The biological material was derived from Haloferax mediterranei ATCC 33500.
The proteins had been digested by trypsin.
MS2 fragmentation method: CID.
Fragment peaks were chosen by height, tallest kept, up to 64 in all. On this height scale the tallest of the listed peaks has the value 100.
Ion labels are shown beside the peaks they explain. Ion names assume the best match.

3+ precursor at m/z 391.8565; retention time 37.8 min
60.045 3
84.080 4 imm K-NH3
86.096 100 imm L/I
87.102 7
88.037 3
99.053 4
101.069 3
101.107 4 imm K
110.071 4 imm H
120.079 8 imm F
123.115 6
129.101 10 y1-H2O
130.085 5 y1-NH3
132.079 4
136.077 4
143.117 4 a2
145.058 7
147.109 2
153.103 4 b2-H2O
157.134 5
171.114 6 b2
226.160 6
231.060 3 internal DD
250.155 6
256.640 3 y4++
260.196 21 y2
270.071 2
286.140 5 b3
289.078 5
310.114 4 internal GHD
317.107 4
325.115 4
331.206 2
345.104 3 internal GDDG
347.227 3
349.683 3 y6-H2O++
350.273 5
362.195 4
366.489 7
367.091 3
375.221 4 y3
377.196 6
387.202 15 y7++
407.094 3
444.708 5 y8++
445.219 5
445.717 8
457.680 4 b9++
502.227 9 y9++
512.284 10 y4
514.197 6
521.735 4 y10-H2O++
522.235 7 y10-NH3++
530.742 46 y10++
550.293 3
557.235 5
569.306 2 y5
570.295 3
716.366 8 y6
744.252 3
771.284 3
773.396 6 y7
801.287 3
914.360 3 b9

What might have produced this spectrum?
* LGDDGFGHDLK - 0.99

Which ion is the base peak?
The ion at m/z 86.096 is imm L/I, corresponding to the immonium ion of leucine or isoleucine.

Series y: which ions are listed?
y2, y3, y4, y5, y6, y7, y8, y9 and y10.

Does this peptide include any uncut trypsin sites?
Missed sites: 0.

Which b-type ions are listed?
b2, b3 and b9.